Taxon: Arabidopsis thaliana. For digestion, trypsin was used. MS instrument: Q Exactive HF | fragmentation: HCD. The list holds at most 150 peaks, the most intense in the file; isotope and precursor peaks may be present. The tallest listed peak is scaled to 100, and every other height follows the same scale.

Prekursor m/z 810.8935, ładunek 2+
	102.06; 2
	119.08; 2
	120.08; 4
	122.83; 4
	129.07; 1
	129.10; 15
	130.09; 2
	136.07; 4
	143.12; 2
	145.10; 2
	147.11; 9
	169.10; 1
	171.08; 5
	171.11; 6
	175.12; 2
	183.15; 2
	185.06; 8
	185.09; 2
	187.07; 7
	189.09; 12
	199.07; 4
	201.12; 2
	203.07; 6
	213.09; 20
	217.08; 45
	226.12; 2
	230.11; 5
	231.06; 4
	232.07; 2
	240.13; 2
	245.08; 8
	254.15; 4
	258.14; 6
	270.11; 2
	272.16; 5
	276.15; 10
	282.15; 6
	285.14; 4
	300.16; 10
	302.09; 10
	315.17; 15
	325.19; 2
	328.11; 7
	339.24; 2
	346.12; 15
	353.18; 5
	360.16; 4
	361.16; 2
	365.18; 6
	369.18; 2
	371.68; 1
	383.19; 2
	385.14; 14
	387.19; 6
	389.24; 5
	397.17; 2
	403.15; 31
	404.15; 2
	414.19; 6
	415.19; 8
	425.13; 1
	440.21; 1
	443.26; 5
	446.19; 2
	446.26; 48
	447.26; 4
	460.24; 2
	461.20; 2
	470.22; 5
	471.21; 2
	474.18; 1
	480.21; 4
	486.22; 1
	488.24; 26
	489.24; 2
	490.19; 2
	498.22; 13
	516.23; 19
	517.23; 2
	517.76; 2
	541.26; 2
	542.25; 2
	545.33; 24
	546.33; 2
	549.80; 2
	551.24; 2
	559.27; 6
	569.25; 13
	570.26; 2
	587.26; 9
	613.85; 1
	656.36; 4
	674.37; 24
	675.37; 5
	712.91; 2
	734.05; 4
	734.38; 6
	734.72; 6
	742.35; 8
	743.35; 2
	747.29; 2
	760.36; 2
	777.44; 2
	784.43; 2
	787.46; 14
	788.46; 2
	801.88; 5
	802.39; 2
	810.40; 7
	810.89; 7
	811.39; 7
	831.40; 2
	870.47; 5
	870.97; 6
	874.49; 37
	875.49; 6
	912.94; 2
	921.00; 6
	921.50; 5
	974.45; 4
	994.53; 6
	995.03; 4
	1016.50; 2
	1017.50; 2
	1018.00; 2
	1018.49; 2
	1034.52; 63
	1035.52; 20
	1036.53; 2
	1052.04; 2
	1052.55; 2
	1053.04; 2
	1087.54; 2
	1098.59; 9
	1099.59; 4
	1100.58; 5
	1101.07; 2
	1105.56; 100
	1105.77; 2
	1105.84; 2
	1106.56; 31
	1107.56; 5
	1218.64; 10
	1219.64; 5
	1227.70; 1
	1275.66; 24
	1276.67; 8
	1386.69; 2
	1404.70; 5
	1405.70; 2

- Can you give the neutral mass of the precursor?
  It is 1619.772 Da, since (m/z − 1.00728) × 2 gives that value.

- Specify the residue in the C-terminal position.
  K, that is, lysine.

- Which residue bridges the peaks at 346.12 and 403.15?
  The spacing comes out at 57.03. That corresponds to glycine (G), residue mass 57.02.

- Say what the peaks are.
    147.11 y1 +K
  276.15 y2 +E
  389.24 y3 +L
  446.26 y4 +G
  545.33 y5 +V
  674.37 y6 +E
  787.46 y7 +I
  874.49 y8 +S
  1034.52 y9 +C[+57.0215]
  517.76 y9^2
  1105.56 y10 +A
  1218.64 y11 +L
  1275.66 y12 +G
  1404.70 y13 +E
  217.08 b2 +TD
  346.12 b3 +E
  403.15 b4 +G
  516.23 b5 +L
  587.26 b6 +A
  747.29 b7 +C[+57.0215]
  129.10 y1-H2O
  130.09 y1-NH3
  258.14 y2-H2O
  656.36 y6-H2O
  1016.50 y9-H2O
  1087.54 y10-H2O
  1386.69 y13-H2O
  199.07 b2-H2O
  328.11 b3-H2O
  385.14 b4-H2O
  498.22 b5-H2O
  569.25 b6-H2O
  189.09 a2
  488.24 a5
  559.27 a6
  801.88 precursor-H2O^2
  810.89 precursor^2
  143.12 int GL-CO
  171.11 int GL
  187.07 int EG
  201.12 int SI
  232.07 int AC[+57.0215]
  245.08 int DE
  282.15 int EGL-H2O
  300.16 int EGL
  102.06 imm E
  404.15 b4 M+1
  447.26 y4 M+1
  489.24 a5 M+1
  517.23 b5 M+1
  546.33 y5 M+1
  570.26 b6-H2O M+1
  675.37 y6 M+1
  788.46 y7 M+1
  811.39 precursor^2 M+1
  875.49 y8 M+1
  1017.50 y9-H2O M+1
  1035.52 y9 M+1
  1036.53 y9 M+2
  1106.56 y10 M+1
  1107.56 y10 M+2
  1219.64 y11 M+1
  1276.67 y12 M+1
  1405.70 y13 M+1

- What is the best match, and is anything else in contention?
  TDEGLAC[+57.0215]SIEVGLEK
Confidence: 0.99
Lower-ranked matches: none

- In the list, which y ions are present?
  y1, y2, y3, y4, y5, y6, y7, y8, y9, y10, y11, y12 and y13.